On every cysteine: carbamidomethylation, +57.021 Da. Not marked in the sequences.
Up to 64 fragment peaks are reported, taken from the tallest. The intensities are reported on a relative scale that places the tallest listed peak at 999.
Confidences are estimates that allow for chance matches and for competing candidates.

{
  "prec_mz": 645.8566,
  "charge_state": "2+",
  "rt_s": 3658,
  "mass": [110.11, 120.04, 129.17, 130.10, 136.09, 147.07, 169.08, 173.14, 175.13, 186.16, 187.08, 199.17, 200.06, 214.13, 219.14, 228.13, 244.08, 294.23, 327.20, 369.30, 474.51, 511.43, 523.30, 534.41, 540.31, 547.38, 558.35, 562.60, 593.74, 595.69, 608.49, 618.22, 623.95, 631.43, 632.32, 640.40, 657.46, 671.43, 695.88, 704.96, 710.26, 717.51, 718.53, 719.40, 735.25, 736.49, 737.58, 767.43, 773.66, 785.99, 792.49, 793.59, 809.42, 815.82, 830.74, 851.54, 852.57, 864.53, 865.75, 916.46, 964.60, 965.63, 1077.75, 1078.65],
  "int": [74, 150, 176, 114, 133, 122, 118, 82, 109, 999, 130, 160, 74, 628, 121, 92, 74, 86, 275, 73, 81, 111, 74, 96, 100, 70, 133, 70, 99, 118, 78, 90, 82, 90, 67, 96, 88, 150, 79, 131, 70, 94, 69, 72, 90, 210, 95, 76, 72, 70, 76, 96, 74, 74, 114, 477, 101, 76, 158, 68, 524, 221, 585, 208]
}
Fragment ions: y1 +K at 147.07, y2 +F at 294.23, y5 +TNV at 608.49, y6 +Q at 736.49, y7 +D at 851.54, y8 +I at 964.60, y9 +I at 1077.75, b2 +NV at 214.13, b3 +I at 327.20, y1-H2O at 129.17, y6-NH3 at 719.40, b7-NH3 at 767.43, a2 at 186.16, imm F at 120.04, y6 iso1 at 737.58, y7 iso1 at 852.57, y8 iso1 at 965.63, y9 iso1 at 1078.65
Best candidate: NVIIDQTNVFK
Confidence: 0.99
Modifications: none
Chemical formula: C58H95N15O18
Calculated monoisotopic mass: 1289.6980 Da
Precursor error: +0.5 ppm
Intensity explained: 54%
Backbone bonds with an ion: 7 of 10
Organism: Toxoplasma gondii
Observed mass: 1289.699 Da
Stretches of unproven order: N1-V2, T7-V9

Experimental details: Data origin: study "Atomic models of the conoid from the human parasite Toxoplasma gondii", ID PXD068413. Taxon: Toxoplasma gondii. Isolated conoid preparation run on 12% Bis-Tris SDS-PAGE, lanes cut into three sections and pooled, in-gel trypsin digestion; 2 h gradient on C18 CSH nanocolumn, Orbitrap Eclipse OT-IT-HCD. The protein sample was treated with trypsin for digestion. Mass spectrometer used: Orbitrap Eclipse. Fragment masses are of low resolution, good to about 0.5 m/z.